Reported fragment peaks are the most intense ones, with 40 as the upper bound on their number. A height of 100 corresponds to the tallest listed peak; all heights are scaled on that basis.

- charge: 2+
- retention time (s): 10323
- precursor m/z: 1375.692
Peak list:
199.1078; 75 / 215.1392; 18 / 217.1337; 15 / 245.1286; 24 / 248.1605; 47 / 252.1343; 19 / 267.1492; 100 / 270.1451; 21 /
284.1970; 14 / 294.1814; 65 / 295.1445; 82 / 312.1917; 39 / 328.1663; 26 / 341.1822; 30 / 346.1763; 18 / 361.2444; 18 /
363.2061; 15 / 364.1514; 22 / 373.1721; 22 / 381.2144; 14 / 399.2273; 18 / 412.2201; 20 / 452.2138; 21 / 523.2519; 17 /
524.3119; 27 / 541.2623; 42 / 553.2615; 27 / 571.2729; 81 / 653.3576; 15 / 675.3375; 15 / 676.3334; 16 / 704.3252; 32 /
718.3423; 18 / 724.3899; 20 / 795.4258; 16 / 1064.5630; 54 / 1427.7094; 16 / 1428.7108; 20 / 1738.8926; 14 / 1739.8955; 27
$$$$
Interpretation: FFFPTLSGDPTIYAEPTAAAEYITK
ID confidence: very likely
PTMs: none
Calculated monoisotopic mass: 2749.3527 Da
Intensity explained: 75%
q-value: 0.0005
Protein: Nucleoside diphosphate kinase 6 (CHLRE_16g654300v5, Q69B19)
Residues: 135-159
Species: Chlamydomonas reinhardtii
Measured neutral mass: 2749.369 Da
Order taken from the database: F3-D9, P10-I12, Y13-E15, P16-A18, T24-K25
Labelled peaks: y2 (248.16); int. PTA-H2O (252.13); a2 (267.15); int. PTA (270.15); int. PTL-H2O (294.18); b2 (295.14); int. PTL (312.19); int. FPT-H2O (328.17); int. PTAA (341.18); int. FPT (346.18); y3 (361.24); int. YAE (364.15); int. LSGD (373.17); int. PTLS (399.23); int. PTAAA (412.22); y4 (524.31); int. PTAAAE (541.26); int. PTLSGD (571.27); y5 (653.36); int. PTIYAE (675.34); y6 (724.39); y7 (795.43); y10 (1064.56); y13 (1427.71); y13 isotope (1428.71); y16 (1738.89); y16 isotope (1739.90)

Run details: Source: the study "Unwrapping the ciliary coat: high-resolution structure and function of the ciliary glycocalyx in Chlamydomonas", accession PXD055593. The sample originates from Chlamydomonas reinhardtii. Sample details: strain: M32; genotype: wild type; material: isolated cilia. Proteins were cut into peptides with trypsin. The fragmentation method was HCD, and the measurements were made on Q Exactive HF.